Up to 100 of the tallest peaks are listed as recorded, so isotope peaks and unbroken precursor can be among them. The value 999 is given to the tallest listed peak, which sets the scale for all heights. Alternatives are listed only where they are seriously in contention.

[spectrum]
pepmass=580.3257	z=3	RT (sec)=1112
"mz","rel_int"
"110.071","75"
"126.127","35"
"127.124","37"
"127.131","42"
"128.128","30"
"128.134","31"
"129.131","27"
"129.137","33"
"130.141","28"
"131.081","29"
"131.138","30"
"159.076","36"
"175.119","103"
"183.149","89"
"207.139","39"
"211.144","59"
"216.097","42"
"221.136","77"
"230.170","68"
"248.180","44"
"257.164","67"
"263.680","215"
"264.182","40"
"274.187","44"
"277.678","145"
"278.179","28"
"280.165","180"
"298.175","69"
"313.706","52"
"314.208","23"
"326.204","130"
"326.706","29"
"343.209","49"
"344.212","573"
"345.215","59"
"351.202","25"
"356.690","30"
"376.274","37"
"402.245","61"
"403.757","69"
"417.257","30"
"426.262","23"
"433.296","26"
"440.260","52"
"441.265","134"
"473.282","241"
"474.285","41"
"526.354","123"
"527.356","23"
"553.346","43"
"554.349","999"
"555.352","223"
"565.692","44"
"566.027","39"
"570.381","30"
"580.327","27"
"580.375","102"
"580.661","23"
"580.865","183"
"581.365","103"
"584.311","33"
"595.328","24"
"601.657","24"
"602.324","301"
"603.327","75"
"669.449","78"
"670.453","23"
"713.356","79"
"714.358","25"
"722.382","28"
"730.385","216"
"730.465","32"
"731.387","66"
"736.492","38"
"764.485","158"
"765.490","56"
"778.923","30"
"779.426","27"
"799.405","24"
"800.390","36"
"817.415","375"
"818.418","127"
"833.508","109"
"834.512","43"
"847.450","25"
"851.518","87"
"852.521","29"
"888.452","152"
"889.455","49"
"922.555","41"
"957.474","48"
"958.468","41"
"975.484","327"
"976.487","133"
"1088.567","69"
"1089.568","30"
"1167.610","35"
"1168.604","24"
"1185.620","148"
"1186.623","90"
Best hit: [TMT6plex]-NPLPLSASQEAQVR
ID confidence: almost certain
Next best: none
Calculated monoisotopic mass: 1737.9576 Da | Mass error: -1.4 ppm | Intensity explained: 75% | Bond coverage: 13 of 13 | Source protein: COX assembly mitochondrial protein (CTHT_0060600, G0SF29) | Location: 26-39 | Protein's organism: Chaetomium thermophilum | Observed mass: 1737.955 Da | Order taken from the database: none
Annotation:
| m/z | ion |
|---|---|
| 554.35 | b3 |
| 344.21 | b1 |
| 817.42 | y7 |
| 975.48 | y9 |
| 602.32 | y5 |
| 473.28 | y4 |
| 555.35 | b3 iso1 |
| 730.39 | y6 |
| 280.17 | int(PLS-H2O) |
| 764.49 | b5 |
| 888.45 | y8 |
| 1185.62 | y11 |
| 441.27 | b2 |
| 976.49 | y9 iso1 |
| 818.42 | y7 iso1 |
| 526.35 | a3 |
| 833.51 | b6-H2O |
| 175.12 | y1 |
| 1186.62 | y11 iso1 |
| 183.15 | int(PL-CO) |
| 851.52 | b6 |
| 713.36 | y6-NH3 |
| 603.33 | y5 iso1 |
| 298.18 | int(PLS) |
| 1088.57 | y10 |
| 230.17 | whole tag |
| 731.39 | y6 iso1 |
| 402.25 | y3 |
| 345.22 | b1 iso1 |
| 211.14 | int(PL) |
| 765.49 | b5 iso1 |
| 889.46 | y8 iso1 |
| 957.47 | y9-H2O |
| 274.19 | y2 |
| 834.51 | b6-H2O iso1 |
| 216.10 | int(SQ) |
| 127.13 | tag reporter |
| 474.29 | y4 iso1 |
| 922.56 | b7 |
| 736.49 | a5 |
| 127.12 | tag reporter |
| 159.08 | int(SA) |
| 800.39 | y7-NH3 |
| 126.13 | tag reporter |
| 1167.61 | y11-H2O |
| 584.31 | y5-H2O |
| 129.14 | tag reporter |
| 128.13 | tag reporter |
| 356.69 | y6-H2O²⁺ |
| 128.13 | tag reporter |
| 1089.57 | y10 iso1 |
| 131.14 | tag reporter |
| 852.52 | b6 iso1 |
| 131.08 | int(SA-CO) |
| 130.14 | tag reporter |
| 129.13 | tag reporter |
| 580.33 | prec³⁺ |
| 714.36 | y6-NH3 iso1 |
| 799.41 | y7-H2O |
| 1168.60 | y11-H2O iso1 |
| 527.36 | a3 iso1 |
| 580.66 | prec³⁺ iso1 |

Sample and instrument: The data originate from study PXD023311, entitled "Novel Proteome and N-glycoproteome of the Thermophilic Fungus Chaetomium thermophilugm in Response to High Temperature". Sample organism: Thermochaetoides thermophila. Experimental condition: strain: CGMCC 3.17990; material: mycelium; medium: CCM medium; time: 3 days growth; temperature: 30, 50 and 55 °C mixed in one TMT set; fraction: 9. The digest was prepared with trypsin. Fragmentation: HCD; instrument: Q Exactive Plus.